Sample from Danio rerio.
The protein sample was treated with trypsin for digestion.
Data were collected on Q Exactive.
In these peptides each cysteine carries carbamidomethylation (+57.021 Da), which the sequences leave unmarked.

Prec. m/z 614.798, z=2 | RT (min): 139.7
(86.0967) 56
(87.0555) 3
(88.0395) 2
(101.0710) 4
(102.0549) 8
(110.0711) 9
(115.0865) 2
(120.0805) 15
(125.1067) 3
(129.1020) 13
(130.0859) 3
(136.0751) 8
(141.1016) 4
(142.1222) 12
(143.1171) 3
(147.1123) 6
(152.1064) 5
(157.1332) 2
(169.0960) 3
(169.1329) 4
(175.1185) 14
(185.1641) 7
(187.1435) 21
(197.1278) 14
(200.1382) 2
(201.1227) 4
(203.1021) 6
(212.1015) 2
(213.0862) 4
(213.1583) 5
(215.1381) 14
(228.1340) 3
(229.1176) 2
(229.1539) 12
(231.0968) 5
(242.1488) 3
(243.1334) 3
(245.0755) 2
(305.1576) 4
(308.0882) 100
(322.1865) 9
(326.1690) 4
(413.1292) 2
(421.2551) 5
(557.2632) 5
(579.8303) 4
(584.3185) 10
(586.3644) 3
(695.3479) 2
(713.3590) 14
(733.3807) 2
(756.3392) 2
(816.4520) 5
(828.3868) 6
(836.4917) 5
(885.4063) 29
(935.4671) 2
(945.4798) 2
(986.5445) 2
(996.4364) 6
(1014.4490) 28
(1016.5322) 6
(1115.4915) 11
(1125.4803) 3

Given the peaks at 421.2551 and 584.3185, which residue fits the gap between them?
The residue matching the gap of 163.0634 is tyrosine (Y), residue mass 163.0633.

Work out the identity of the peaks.
y1 +R (175.12), y2 +F (322.19), y3 +V (421.26), y4 +Y (584.32), y5 +E (713.36), y6 +D (828.39), y7 +G (885.41), y8 +E (1014.45), y9 +T (1115.49), b2 +LT (215.14), y2-NH3 (305.16), y5-H2O (695.35), y8-H2O (996.44), b2-H2O (197.13), b3-H2O (326.17), a2 (187.14), int TE-CO (203.10), int TE-H2O (213.09), int TE (231.10), int DE (245.08), L/I immonium (86.10), D immonium (88.04), E immonium (102.05), F immonium (120.08), Y immonium (136.08)

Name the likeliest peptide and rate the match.
LTEGDEYVFR, 99%

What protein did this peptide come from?
Titin isoform X1 (ttn.1, A0AC58GHJ4), residues 24237 to 24246.

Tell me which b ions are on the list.
b2.

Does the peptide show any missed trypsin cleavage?
Zero.